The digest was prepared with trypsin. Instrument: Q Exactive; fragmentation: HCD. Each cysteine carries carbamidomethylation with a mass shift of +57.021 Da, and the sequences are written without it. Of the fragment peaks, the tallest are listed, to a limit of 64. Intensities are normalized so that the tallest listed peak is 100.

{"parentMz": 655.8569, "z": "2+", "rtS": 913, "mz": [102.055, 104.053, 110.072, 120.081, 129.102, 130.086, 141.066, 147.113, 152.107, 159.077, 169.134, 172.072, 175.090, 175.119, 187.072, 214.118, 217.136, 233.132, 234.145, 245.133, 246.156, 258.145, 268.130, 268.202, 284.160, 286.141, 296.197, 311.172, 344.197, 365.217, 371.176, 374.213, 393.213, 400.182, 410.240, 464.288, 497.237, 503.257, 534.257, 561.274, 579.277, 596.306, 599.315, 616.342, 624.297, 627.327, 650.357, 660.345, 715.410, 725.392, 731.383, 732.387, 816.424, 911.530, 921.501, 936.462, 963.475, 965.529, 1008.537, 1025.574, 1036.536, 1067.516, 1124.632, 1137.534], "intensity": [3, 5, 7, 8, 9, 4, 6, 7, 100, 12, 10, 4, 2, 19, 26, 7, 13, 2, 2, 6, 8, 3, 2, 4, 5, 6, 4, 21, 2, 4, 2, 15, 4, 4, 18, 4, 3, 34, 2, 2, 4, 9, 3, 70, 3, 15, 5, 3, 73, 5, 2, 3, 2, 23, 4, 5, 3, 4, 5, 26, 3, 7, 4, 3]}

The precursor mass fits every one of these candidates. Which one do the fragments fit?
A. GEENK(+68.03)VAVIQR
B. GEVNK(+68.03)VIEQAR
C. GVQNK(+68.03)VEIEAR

Selected: B, GEVNK(+68.03)VIEQAR.

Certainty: firm
Fragment ions: 102.055 is immonium E | 159.077 is a2 | 175.119 is y1 | 187.072 is b2 | 214.118 is internal VN | 246.156 is y2 | 258.145 is a3 | 268.130 is b3-H2O | 268.202 is internal K(+68.03)V-CO | 286.141 is b3 | 296.197 is internal K(+68.03)V | 311.172 is internal NK(+68.03) | 374.213 is y3 | 400.182 is b4 | 410.240 is internal VNK(+68.03) | 503.257 is y4 | 579.277 is b5-NH3 | 596.306 is b5 | 599.315 is y5-NH3 | 616.342 is y5 | 715.410 is y6 | 911.530 is y7 | 1008.537 is y8-NH3 | 1025.574 is y8 | 1124.632 is y9